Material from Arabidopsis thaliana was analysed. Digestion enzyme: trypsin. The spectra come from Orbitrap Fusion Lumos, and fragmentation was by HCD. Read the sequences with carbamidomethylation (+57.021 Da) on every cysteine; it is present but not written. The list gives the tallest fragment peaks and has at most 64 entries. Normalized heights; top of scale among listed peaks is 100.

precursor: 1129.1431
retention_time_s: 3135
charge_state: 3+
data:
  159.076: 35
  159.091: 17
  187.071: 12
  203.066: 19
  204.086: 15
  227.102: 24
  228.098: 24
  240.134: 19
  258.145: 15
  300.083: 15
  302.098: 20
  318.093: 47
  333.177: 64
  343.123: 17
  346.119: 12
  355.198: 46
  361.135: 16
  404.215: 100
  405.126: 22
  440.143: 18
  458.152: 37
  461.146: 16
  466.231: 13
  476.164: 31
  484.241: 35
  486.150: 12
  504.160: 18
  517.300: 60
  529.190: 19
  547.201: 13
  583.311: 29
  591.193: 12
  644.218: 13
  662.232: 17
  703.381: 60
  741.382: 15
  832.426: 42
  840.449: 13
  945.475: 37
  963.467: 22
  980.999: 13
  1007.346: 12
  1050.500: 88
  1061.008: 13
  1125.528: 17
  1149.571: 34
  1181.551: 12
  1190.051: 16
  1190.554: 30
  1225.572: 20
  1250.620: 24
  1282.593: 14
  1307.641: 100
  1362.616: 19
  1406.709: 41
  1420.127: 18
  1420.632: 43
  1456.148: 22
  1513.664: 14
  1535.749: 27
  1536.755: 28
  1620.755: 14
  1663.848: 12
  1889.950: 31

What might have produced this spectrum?
1) ASSDDADCNAEECAPEKEVGTVSMEWLAGEK | confident, 99%

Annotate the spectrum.
333.177 (y3) | 404.215 (y4) | 517.300 (y5) | 703.381 (y6) | 832.426 (y7) | 963.467 (y8) | 1050.500 (y9) | 1149.571 (y10) | 1250.620 (y11) | 1307.641 (y12) | 1406.709 (y13) | 1535.749 (y14) | 1663.848 (y15) | 1889.950 (y17) | 945.475 (y17 2+) | 980.999 (y18 2+) | 1061.008 (y19 2+) | 1125.528 (y20 2+) | 1190.051 (y21 2+) | 1225.572 (y22 2+) | 1282.593 (y23 2+) | 1362.616 (y24 2+) | 1420.127 (y25 2+) | 159.076 (b2) | 361.135 (b4) | 476.164 (b5) | 547.201 (b6) | 662.232 (b7) | 1007.346 (b10) | 258.145 (y2-H2O) | 1181.551 (y21-NH3 2+) | 228.098 (b3-H2O) | 343.123 (b4-H2O) | 458.152 (b5-H2O) | 529.190 (b6-H2O) | 644.218 (b7-H2O) | 187.071 (internal DA) | 203.066 (internal SD) | 227.102 (internal PE) | 300.083 (internal SDD-H2O) | 302.098 (internal DDA) | 318.093 (internal SDD) | 346.119 (internal CNA) | 355.198 (internal PEK) | 405.126 (internal SSDD) | 461.146 (internal ADCN) | 484.241 (internal PEKE) | 583.311 (internal PEKEV) | 159.091 (imm(W)) | 1190.554 (y21 2+ iso1) | 1420.632 (y25 2+ iso1) | 1536.755 (y14 iso1)

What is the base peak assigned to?
The annotation at m/z 1307.641 is y12, which stands for the last 12 residues (GTVSMEWLAGEK), charge 1+.

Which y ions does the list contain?
y3, y4, y5, y6, y7, y8, y9, y10, y11, y12, y13, y14, y15, y17, y18, y19, y20, y21, y22, y23, y24 and y25.

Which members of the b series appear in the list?
b2, b4, b5, b6, b7 and b10.

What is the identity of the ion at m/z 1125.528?
Peak m/z 1125.528 -> y20 2+: the last 20 residues (ECAPEKEVGTVSMEWLAGEK), charge 2+.